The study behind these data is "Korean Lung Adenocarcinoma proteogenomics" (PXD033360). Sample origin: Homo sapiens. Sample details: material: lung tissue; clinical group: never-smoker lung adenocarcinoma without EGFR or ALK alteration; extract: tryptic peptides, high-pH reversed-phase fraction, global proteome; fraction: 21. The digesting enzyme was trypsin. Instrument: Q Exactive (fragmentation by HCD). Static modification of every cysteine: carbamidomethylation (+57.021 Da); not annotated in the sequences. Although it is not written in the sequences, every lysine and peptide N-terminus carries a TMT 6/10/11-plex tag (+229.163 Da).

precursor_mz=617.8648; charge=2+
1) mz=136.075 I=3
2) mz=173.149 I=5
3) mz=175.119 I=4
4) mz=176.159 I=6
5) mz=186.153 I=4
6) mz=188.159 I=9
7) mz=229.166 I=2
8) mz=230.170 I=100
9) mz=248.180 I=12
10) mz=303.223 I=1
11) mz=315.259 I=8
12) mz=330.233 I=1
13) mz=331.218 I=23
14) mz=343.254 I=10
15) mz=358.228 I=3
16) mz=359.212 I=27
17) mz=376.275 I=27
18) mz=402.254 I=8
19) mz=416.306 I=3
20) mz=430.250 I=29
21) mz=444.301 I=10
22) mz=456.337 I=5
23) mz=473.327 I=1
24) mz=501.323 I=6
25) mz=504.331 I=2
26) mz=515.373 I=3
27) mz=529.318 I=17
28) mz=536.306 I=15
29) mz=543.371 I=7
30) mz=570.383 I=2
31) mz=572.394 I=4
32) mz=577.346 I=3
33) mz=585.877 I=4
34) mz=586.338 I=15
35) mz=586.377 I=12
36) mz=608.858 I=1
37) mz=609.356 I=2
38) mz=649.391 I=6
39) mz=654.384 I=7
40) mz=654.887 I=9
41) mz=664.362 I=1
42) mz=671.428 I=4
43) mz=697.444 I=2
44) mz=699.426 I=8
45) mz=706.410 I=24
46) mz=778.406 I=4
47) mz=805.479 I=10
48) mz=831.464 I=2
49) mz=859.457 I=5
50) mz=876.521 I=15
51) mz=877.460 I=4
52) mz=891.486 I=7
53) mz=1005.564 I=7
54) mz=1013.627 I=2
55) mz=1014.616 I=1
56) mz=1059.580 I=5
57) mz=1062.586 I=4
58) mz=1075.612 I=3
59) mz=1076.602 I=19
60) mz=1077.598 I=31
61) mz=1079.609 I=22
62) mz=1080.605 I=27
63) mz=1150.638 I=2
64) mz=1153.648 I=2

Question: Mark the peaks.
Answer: intact tag = 230.170 | a1 = 331.218 | b1 = 359.212 | y1 = 376.275 | a2 = 402.254 | b2 = 430.250 | a3 = 501.323 | b3 = 529.318 | y2 = 536.306 | b4 = 586.338 | p-18(2+) = 608.858 | p-17(2+) = 609.356 | y3 = 649.391 | a5 = 671.428 | b5 = 699.426 | y4 = 706.410 | y5 = 805.479 | a6 = 831.464 | b6 = 859.457 | y6 = 876.521

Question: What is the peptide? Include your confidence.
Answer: EAVGLCK [confident, 99%]

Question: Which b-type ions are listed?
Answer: b1, b2, b3, b4, b5 and b6.

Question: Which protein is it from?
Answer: Beta-mannosidase (MANBA, O00462), residues 795 to 801.

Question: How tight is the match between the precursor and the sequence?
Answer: The mass error is -0.5 ppm, as the calculated m/z is 617.8651.